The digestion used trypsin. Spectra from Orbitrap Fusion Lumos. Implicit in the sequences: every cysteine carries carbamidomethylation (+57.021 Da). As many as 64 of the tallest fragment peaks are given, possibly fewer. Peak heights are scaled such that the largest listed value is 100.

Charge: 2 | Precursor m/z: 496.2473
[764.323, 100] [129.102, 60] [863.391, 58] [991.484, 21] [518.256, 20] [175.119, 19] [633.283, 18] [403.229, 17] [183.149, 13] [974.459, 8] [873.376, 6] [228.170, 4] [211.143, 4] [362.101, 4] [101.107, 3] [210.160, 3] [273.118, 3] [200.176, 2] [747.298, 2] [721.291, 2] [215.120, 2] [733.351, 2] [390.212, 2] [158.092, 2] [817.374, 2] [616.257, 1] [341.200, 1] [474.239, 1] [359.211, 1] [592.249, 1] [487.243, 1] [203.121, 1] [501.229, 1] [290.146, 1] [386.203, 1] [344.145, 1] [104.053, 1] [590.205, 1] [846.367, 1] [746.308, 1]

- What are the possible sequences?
  1. KVMDDLDR	almost certain, 99%

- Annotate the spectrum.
  101.107 is a1 | 104.053 is immonium M | 158.092 is y1-NH3 | 175.119 is y1 | 200.176 is a2 | 210.160 is b2-H2O | 211.143 is b2-NH3 | 228.170 is b2 | 273.118 is y2-NH3 | 290.146 is y2 | 341.200 is b3-H2O | 344.145 is internal-DDL | 359.211 is b3 | 362.101 is internal-MDD | 386.203 is y3-NH3 | 403.229 is y3 | 474.239 is b4 | 487.243 is prec-H2O++ | 501.229 is y4-NH3 | 518.256 is y4 | 616.257 is y5-NH3 | 633.283 is y5 | 746.308 is y6-H2O | 747.298 is y6-NH3 | 764.323 is y6 | 817.374 is b7 | 846.367 is y7-NH3 | 863.391 is y7 | 991.484 is prec

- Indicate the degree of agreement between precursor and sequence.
  Theoretical m/z 496.2475; mass error -0.4 ppm.